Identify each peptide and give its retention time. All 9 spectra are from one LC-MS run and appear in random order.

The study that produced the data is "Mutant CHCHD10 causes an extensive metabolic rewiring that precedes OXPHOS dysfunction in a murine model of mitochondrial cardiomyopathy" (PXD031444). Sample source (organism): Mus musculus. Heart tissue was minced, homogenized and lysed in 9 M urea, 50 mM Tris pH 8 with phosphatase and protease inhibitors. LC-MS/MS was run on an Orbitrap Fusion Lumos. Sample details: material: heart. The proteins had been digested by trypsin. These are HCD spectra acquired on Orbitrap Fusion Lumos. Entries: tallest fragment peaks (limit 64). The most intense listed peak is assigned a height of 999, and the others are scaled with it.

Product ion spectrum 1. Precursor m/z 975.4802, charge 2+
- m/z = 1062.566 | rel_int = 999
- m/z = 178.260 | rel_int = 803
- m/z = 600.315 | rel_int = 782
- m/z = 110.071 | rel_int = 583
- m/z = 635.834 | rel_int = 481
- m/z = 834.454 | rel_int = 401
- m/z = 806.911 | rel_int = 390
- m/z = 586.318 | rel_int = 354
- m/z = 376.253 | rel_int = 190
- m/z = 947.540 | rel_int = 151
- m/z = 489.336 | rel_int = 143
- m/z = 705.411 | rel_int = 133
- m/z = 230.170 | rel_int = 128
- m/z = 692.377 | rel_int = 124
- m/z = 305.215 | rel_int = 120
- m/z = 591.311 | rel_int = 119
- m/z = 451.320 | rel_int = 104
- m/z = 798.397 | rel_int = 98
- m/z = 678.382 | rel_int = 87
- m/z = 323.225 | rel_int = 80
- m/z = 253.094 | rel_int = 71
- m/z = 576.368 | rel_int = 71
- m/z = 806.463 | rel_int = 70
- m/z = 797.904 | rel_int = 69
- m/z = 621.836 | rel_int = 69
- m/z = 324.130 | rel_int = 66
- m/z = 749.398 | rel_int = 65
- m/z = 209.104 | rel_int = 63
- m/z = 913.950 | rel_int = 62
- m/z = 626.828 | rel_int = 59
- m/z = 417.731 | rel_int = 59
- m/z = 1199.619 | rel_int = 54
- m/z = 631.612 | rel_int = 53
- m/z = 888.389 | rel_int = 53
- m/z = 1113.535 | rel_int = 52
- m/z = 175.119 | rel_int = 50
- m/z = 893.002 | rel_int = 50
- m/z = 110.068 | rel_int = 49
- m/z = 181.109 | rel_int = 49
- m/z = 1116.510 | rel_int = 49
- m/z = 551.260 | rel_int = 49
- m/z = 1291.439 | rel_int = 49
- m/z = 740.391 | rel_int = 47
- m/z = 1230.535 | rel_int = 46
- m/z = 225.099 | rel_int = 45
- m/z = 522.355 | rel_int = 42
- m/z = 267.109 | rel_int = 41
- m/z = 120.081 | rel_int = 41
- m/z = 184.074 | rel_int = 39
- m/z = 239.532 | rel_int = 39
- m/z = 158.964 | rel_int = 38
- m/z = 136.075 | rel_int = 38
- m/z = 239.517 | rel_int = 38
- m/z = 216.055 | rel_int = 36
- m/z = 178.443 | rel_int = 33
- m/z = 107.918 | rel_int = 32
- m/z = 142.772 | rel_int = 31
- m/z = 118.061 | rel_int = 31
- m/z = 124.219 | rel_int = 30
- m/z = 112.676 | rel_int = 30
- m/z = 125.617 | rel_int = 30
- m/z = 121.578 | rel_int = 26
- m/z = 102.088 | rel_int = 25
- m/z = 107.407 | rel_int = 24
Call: [TMTpro]-AISEELDHALNDMTS
Match confidence: 99%
Other candidates: n/a
Interpreted peaks: y8 = 888.389; y10 = 1116.510; b1 = 376.253; b2 = 489.336; b3 = 576.368; b4 = 705.411; b5 = 834.454; b6 = 947.540; b7 = 1062.566; b8 = 1199.619; b8 2+ = 600.315; b9 2+ = 635.834; b10 2+ = 692.377; b11 2+ = 749.398; b12 2+ = 806.911; b8-H2O 2+ = 591.311; b9-H2O 2+ = 626.828; b11-H2O 2+ = 740.391; b12-H2O 2+ = 797.904; b12-NH3 2+ = 798.397; b14-H2O 2+ = 913.950; a5 = 806.463; internal HA-CO = 181.109; internal HA = 209.104; internal DH-CO = 225.099; internal DH = 253.094; internal DHA = 324.130; Imm-H = 110.071; intact tag = 305.215
RT: 87.0 min

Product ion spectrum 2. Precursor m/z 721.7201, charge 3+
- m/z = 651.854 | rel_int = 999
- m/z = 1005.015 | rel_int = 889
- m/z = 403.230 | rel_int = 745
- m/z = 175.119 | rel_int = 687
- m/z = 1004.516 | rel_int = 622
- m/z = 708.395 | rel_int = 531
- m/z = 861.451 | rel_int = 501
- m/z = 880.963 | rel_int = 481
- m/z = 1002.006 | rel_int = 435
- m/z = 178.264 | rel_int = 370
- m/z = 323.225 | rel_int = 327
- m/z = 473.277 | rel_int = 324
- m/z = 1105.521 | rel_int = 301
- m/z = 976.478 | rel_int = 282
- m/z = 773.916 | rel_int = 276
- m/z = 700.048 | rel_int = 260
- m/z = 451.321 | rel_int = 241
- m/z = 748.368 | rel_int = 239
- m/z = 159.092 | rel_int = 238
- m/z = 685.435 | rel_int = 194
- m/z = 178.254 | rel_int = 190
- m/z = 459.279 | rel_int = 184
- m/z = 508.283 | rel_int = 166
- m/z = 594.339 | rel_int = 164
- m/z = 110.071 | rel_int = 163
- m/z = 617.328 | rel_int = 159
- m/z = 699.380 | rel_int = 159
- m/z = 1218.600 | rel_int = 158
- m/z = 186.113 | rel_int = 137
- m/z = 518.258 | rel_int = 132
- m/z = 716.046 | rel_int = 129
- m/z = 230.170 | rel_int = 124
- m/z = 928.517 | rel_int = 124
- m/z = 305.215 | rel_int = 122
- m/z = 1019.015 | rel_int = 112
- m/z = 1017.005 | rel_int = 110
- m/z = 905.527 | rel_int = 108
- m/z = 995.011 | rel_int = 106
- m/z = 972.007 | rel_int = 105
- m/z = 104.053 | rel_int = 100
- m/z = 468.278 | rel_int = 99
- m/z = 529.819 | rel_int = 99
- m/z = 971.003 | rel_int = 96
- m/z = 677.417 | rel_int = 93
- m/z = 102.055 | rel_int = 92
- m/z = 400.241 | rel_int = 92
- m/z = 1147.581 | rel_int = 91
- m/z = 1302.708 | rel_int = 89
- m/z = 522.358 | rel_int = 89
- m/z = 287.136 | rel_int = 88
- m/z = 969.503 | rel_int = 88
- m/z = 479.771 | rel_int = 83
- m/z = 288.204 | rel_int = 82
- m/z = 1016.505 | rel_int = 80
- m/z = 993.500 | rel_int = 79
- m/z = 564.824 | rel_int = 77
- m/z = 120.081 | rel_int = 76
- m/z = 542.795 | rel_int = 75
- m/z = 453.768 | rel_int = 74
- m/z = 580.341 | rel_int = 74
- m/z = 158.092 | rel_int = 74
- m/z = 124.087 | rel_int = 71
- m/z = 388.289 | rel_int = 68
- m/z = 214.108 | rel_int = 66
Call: [TMTpro]-RLQNEIEDLMVDVER
Match confidence: 99%
Other candidates: n/a
Interpreted peaks: y1 = 175.119; y3 = 403.230; y4 = 518.258; y5 = 617.328; y6 = 748.368; y7 = 861.451; y8 = 976.478; y9 = 1105.521; y10 = 1218.600; b5 2+ = 473.277; b6 2+ = 529.819; b7 2+ = 594.339; b8 = 1302.708; b8 2+ = 651.854; b9 2+ = 708.395; b10 2+ = 773.916; b12 2+ = 880.963; b14 2+ = 995.011; y1-NH3 = 158.092; y2-NH3 = 287.136; b3-NH3 = 685.435; b4-NH3 2+ = 400.241; b5-NH3 = 928.517; precursor-NH3 3+ = 716.046; Imm-E = 102.055; Imm-M = 104.053; intact tag = 305.215
RT: 93.4 min

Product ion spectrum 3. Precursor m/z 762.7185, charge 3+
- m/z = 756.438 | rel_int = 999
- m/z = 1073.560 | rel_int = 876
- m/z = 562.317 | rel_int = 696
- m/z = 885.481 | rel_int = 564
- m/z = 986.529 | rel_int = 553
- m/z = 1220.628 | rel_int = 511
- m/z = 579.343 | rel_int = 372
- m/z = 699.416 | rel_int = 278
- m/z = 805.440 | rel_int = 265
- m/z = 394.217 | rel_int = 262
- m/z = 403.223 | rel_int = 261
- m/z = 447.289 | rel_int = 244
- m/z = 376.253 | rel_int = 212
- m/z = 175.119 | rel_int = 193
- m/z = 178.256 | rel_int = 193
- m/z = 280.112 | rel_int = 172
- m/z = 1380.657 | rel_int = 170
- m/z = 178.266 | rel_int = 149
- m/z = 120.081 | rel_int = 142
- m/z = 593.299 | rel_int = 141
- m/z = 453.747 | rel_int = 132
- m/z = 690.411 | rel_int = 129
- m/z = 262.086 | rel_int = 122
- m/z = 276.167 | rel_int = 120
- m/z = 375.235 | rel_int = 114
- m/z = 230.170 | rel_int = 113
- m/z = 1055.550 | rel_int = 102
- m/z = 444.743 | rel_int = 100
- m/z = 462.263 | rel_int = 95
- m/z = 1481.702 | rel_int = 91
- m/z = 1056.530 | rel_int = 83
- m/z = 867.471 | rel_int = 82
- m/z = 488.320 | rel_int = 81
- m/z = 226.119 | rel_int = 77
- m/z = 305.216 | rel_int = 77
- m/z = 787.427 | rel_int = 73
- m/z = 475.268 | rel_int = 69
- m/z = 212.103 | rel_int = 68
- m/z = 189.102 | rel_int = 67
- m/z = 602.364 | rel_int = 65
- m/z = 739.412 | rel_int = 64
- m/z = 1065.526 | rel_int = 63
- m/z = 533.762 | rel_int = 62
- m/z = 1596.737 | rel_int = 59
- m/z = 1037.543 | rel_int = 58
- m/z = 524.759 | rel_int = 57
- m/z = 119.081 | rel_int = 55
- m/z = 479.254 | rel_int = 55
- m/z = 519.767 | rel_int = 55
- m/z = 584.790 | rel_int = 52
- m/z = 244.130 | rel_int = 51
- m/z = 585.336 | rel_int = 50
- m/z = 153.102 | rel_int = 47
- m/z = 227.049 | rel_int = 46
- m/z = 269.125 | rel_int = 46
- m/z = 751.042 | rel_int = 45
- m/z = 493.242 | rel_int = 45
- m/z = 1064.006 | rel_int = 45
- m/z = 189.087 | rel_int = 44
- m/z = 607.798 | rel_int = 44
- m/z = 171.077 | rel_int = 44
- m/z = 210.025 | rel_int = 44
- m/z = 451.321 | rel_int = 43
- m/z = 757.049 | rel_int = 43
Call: AADK[TMTpro]DTC[Carbamidomethyl]FSTEGPNLVTR
Match confidence: 99%
Other candidates: n/a
Interpreted peaks: y1 = 175.119; y2 = 276.167; y3 = 375.235; y4 = 488.320; y5 = 602.364; y6 = 699.416; y7 = 756.438; y8 = 885.481; y9 = 986.529; y10 = 1073.560; y11 = 1220.628; y12 = 1380.657; y13 = 1481.702; y14 = 1596.737; b4 = 690.411; b5 = 805.440; b5 2+ = 403.223; b6 2+ = 453.747; b7 2+ = 533.762; y5-NH3 = 585.336; y7-NH3 = 739.412; y8-H2O = 867.471; y10-H2O = 1055.550; b5-H2O = 787.427; b5-H2O 2+ = 394.217; b6-H2O 2+ = 444.743; b7-H2O 2+ = 524.759; precursor-NH3 3+ = 757.049; internal ST-H2O = 171.077; internal ST = 189.087; internal PN = 212.103; internal TC[Carbamidomethyl] = 262.086; internal GPN = 269.125; Imm-F = 120.081; intact tag = 305.216
RT: 40.3 min

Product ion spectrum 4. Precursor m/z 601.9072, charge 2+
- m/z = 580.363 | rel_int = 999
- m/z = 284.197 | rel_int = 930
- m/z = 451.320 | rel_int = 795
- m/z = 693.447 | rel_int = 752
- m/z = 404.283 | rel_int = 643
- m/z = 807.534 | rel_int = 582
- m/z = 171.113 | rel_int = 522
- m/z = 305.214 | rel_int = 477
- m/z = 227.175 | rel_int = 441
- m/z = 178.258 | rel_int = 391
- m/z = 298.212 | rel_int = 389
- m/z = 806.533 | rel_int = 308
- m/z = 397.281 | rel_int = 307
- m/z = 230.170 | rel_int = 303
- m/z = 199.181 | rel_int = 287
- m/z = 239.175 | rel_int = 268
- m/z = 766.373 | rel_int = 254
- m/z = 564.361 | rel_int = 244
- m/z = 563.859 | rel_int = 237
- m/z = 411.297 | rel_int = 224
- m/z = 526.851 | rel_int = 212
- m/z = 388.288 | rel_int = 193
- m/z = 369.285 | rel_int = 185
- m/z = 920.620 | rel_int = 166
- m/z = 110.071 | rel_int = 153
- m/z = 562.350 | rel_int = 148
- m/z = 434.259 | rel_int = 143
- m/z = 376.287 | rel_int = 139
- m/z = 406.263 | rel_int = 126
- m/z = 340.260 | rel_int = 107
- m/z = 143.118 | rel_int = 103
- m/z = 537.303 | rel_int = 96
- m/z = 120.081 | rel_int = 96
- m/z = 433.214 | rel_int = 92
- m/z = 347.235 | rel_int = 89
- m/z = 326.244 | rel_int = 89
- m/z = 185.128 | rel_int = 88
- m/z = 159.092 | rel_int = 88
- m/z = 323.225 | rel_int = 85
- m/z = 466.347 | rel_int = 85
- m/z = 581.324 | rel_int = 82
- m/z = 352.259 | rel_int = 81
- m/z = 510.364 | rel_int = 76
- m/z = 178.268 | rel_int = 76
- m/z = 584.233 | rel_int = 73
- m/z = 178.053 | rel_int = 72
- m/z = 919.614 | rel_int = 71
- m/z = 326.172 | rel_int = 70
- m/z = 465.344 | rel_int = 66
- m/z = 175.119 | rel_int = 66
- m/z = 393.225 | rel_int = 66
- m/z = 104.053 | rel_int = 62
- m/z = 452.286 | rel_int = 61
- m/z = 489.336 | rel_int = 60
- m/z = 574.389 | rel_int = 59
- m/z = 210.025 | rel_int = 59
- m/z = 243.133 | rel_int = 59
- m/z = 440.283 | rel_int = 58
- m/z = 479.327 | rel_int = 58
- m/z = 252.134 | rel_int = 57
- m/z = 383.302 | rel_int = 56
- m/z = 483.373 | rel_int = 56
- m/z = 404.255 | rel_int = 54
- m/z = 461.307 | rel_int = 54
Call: VALLLLEK[TMTpro]
Match confidence: 99%
Other candidates: n/a
Interpreted peaks: y1 = 451.320; y2 = 580.363; y3 = 693.447; y4 = 806.533; y5 = 919.614; b2 = 171.113; b3 = 284.197; b4 = 397.281; b5 = 510.364; y2-H2O = 562.350; a2 = 143.118; a4 = 369.285; internal ALL = 298.212; internal LLL = 340.260; internal ALLL = 411.297; intact tag = 305.214
RT: 76.1 min

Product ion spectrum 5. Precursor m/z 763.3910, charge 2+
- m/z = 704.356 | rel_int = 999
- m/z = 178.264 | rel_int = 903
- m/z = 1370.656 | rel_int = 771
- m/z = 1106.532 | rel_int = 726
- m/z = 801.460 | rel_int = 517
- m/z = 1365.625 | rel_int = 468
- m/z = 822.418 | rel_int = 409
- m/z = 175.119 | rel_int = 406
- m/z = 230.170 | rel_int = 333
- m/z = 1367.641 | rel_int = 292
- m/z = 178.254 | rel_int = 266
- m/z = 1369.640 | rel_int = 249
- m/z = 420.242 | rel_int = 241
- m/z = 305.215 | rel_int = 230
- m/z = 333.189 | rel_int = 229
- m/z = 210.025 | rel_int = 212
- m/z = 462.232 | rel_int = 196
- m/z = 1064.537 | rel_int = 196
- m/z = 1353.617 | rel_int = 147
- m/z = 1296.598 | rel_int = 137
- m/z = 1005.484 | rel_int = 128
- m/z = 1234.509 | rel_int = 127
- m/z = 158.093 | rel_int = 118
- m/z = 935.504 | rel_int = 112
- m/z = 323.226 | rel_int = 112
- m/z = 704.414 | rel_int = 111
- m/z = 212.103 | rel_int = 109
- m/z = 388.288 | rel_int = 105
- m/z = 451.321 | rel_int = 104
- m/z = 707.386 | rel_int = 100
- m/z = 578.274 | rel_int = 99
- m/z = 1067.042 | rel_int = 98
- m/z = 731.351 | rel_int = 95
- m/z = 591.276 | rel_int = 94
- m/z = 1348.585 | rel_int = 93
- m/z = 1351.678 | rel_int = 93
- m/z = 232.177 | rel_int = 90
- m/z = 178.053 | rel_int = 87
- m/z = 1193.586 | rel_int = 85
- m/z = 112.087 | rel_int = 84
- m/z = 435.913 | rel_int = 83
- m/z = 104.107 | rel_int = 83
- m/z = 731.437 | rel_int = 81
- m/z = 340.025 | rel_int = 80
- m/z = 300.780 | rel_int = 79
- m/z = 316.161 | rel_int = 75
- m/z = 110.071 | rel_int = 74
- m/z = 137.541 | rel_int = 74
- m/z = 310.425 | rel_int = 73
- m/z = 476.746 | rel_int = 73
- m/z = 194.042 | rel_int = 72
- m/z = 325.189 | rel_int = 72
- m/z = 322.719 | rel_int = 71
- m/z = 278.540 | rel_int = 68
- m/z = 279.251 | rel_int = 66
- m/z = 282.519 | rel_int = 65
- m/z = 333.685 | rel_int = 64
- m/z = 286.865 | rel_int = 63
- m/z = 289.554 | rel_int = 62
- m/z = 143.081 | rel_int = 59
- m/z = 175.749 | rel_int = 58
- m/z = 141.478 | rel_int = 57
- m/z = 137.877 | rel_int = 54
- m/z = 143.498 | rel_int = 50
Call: [TMTpro]-DTSVDLEETGR
Match confidence: 99%
Other candidates: n/a
Interpreted peaks: y1 = 175.119; y3 = 333.189; y4 = 462.232; y5 = 591.276; y6 = 704.356; y9 = 1005.484; y10 = 1106.532; b1 = 420.242; b4 = 707.386; b5 = 822.418; b6 = 935.504; b7 = 1064.537; b8 = 1193.586; y1-NH3 = 158.093; y3-NH3 = 316.161; Imm-R-NH3 = 112.087; intact tag = 305.215
RT: 29.3 min

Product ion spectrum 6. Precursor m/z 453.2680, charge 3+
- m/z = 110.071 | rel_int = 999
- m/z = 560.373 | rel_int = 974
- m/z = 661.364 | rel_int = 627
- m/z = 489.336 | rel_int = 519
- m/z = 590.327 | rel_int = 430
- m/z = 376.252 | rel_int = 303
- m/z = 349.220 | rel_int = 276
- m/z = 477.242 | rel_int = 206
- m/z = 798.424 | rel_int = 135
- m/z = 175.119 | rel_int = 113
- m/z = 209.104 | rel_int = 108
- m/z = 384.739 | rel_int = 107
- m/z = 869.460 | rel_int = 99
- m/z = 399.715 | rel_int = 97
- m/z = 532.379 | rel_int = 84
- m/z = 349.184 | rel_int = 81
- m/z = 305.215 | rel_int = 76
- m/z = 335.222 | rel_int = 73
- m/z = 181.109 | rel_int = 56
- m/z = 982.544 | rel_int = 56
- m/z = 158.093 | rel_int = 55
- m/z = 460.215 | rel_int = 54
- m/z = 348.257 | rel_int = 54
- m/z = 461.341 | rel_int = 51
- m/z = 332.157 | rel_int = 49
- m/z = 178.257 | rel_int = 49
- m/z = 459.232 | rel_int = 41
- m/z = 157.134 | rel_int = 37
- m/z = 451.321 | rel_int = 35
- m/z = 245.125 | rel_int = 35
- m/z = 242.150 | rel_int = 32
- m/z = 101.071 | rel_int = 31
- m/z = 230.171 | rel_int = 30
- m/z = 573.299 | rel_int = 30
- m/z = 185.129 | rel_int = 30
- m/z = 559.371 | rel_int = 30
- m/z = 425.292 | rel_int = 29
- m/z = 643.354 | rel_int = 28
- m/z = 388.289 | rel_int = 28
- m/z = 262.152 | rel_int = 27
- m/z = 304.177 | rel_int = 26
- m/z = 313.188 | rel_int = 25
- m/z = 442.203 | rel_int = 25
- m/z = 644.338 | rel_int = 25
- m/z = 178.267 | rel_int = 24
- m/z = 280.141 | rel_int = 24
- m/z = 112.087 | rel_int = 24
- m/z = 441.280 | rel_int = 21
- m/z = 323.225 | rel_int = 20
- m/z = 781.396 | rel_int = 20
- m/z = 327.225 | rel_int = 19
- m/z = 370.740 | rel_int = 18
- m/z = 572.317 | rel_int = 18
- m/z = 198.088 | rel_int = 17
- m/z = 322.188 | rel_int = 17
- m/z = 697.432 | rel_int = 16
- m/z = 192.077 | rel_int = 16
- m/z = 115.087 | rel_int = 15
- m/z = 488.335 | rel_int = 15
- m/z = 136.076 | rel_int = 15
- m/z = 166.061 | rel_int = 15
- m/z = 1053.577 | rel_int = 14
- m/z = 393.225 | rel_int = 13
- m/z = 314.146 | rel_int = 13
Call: [TMTpro]-ALAHALQSSR
Match confidence: 99%
Other candidates: n/a
Interpreted peaks: y1 = 175.119; y2 = 262.152; y3 = 349.184; y4 = 477.242; y5 = 590.327; y6 = 661.364; y7 = 798.424; y7 2+ = 399.715; y8 = 869.460; y9 = 982.544; b1 = 376.252; b2 = 489.336; b3 = 560.373; b4 = 697.432; b4 2+ = 349.220; b5 2+ = 384.739; b6 2+ = 441.280; y1-NH3 = 158.093; y2-NH3 = 245.125; y3-NH3 = 332.157; y4-H2O = 459.232; y4-NH3 = 460.215; y5-H2O = 572.317; y5-NH3 = 573.299; y6-H2O = 643.354; y6-NH3 = 644.338; y7-NH3 = 781.396; a1 = 348.257; a2 = 461.341; a3 = 532.379; internal LA-CO = 157.134; internal AH-CO = 181.109; internal LA = 185.129; internal AH = 209.104; internal LQ = 242.150; internal AHA = 280.141; internal ALQ = 313.188; internal LAH = 322.188; internal LAHA = 393.225; Imm-Q = 101.071; Imm-H = 110.071; Imm-R-NH3 = 112.087; intact tag = 305.215
RT: 30.9 min

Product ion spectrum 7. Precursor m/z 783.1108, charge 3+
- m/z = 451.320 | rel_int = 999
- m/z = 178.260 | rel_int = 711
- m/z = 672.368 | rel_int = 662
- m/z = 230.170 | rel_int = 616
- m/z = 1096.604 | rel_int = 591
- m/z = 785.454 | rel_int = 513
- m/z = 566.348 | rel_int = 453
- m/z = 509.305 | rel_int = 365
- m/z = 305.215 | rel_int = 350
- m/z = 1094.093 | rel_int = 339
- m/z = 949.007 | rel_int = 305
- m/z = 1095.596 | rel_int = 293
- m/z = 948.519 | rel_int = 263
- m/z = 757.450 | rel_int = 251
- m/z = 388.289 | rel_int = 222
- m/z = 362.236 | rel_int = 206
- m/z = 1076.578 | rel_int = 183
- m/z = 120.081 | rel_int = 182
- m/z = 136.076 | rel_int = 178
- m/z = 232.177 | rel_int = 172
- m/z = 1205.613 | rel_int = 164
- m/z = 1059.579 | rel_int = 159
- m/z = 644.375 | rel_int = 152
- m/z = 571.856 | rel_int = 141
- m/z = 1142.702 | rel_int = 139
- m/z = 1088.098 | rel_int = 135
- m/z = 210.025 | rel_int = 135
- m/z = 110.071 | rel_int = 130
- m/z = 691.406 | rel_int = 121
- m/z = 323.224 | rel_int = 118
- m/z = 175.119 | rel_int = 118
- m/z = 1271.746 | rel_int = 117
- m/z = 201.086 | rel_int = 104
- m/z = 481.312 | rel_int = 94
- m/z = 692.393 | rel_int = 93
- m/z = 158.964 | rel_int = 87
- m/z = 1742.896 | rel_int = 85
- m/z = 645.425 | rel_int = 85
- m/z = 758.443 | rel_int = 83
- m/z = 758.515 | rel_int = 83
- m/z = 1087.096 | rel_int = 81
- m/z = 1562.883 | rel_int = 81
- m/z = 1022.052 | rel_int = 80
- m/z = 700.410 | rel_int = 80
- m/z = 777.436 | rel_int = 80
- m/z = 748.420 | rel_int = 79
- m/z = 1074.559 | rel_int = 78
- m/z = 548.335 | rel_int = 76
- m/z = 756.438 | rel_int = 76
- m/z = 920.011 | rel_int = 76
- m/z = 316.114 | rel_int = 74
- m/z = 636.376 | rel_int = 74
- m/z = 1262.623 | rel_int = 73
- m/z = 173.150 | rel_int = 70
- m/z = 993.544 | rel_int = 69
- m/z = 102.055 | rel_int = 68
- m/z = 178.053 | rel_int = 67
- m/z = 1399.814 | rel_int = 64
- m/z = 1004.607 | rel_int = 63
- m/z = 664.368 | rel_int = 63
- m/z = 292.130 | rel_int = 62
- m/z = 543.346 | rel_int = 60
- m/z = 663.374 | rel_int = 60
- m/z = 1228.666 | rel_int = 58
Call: [TMTpro]-GFYIYQEGSK[TMTpro]N[Deamidated]K[TMTpro]
Match confidence: 99%
Other candidates: n/a
Interpreted peaks: y1 = 451.320; y2 = 566.348; y4 2+ = 543.346; y5 = 1142.702; y5 2+ = 571.856; y6 = 1271.746; y6 2+ = 636.376; y7 = 1399.814; y7 2+ = 700.410; y8 = 1562.883; y10 2+ = 920.011; y11 2+ = 993.544; b1 = 362.236; b2 = 509.305; b3 = 672.368; b4 = 785.454; b5 = 948.519; b6 = 1076.578; b7 = 1205.613; b11 2+ = 949.007; y2-H2O = 548.335; y7-H2O 2+ = 691.406; a2 = 481.312; a3 = 644.375; precursor-NH3 3+ = 777.436; internal YQ = 292.130; internal GSK[TMTpro]N[Deamidated] = 692.393; Imm-E = 102.055; Imm-F = 120.081; Imm-Y = 136.076; intact tag = 305.215
RT: 55.9 min

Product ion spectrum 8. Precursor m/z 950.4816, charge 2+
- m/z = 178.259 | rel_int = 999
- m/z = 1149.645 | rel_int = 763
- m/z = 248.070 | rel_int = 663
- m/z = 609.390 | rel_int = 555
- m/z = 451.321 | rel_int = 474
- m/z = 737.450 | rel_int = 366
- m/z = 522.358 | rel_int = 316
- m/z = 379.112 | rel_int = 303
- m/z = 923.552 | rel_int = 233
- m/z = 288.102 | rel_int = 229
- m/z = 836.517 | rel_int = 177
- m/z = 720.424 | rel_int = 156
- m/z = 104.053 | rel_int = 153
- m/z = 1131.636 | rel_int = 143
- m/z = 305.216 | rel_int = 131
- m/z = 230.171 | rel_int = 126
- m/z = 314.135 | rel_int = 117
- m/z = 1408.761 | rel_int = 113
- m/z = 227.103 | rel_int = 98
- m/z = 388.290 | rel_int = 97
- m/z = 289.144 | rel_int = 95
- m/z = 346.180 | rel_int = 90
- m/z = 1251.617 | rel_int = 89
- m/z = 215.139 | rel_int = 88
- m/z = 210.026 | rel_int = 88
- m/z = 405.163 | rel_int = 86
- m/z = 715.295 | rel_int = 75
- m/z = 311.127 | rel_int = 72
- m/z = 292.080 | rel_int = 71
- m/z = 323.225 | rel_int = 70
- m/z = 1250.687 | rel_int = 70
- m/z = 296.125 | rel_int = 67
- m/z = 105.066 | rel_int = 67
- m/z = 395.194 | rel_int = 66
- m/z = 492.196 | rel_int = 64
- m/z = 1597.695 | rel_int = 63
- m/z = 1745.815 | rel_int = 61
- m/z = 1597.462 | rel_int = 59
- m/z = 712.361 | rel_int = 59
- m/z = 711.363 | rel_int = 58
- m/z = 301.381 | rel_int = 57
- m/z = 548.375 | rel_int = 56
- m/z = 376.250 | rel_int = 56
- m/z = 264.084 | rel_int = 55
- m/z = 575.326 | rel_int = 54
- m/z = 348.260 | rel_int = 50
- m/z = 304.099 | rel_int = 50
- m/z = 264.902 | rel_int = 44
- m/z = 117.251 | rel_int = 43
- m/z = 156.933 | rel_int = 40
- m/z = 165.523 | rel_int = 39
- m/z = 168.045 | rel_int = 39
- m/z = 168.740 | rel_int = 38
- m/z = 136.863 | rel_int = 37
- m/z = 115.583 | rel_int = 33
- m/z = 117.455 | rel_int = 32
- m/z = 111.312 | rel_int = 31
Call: SC[Carbamidomethyl]MLTGTPESVQSAK[TMTpro]
Match confidence: 99%
Other candidates: n/a
Interpreted peaks: y1 = 451.321; y2 = 522.358; y3 = 609.390; y4 = 737.450; y5 = 836.517; y6 = 923.552; y8 = 1149.645; y8 2+ = 575.326; y9 = 1250.687; y11 = 1408.761; b2 = 248.070; b3 = 379.112; b4 = 492.196; y4-NH3 = 720.424; y8-H2O = 1131.636; internal LT = 215.139; internal PE = 227.103; internal C[Carbamidomethyl]M-CO = 264.084; internal C[Carbamidomethyl]M = 292.080; internal PES-H2O = 296.125; internal PES = 314.135; internal MLT = 346.180; internal C[Carbamidomethyl]ML = 405.163; Imm-M = 104.053; intact tag = 305.216
RT: 39.4 min

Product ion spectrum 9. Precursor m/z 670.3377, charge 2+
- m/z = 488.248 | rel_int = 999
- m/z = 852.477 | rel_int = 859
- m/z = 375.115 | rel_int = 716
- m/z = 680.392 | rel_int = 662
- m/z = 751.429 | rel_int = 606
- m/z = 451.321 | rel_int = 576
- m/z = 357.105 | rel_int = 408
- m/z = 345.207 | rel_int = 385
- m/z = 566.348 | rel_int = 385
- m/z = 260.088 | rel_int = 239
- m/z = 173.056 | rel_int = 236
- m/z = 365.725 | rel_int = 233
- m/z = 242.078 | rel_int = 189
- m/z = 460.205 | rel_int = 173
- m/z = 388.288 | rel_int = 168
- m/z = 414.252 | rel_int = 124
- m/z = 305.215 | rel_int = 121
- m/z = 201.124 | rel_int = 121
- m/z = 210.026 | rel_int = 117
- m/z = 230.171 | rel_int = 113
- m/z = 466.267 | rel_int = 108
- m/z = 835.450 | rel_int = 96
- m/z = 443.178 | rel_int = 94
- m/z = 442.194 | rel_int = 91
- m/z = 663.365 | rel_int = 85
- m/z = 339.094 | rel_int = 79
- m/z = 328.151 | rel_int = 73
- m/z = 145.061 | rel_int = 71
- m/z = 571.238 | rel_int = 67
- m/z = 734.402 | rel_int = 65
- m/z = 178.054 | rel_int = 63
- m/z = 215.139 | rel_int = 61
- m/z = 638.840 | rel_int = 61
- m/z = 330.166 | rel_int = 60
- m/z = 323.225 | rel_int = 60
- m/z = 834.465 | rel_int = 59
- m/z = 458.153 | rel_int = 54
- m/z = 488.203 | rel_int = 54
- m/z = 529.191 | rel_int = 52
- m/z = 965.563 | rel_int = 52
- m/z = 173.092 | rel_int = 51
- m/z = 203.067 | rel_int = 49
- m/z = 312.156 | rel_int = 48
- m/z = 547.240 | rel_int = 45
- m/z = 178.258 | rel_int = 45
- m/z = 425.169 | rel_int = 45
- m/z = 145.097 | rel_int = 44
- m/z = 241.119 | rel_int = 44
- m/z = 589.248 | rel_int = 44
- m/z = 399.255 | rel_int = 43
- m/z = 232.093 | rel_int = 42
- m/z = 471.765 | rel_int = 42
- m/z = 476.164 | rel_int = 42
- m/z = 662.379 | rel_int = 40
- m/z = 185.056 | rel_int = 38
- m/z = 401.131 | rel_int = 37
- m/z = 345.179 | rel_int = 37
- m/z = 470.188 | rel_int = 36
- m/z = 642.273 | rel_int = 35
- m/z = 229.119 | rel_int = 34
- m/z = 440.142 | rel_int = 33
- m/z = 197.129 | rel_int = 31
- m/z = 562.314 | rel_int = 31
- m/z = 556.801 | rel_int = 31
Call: DGSDITANDK[TMTpro]
Match confidence: 99%
Other candidates: n/a
Interpreted peaks: y1 = 451.321; y2 = 566.348; y3 = 680.392; y4 = 751.429; y5 = 852.477; y6 = 965.563; b2 = 173.056; b3 = 260.088; b4 = 375.115; b5 = 488.203; b6 = 589.248; y3-H2O = 662.379; y3-NH3 = 663.365; y4-NH3 = 734.402; y5-H2O = 834.465; y5-NH3 = 835.450; b3-H2O = 242.078; b4-H2O = 357.105; b5-H2O = 470.188; b6-H2O = 571.238; b7-H2O = 642.273; a2 = 145.061; a3 = 232.093; a5 = 460.205; internal TA-CO = 145.097; internal TA = 173.092; internal SD-H2O = 185.056; internal IT-H2O = 197.129; internal DI-CO = 201.124; internal SD = 203.067; internal IT = 215.139; internal DI = 229.119; internal DIT-H2O = 312.156; internal DIT = 330.166; intact tag = 305.215
RT: 16.7 min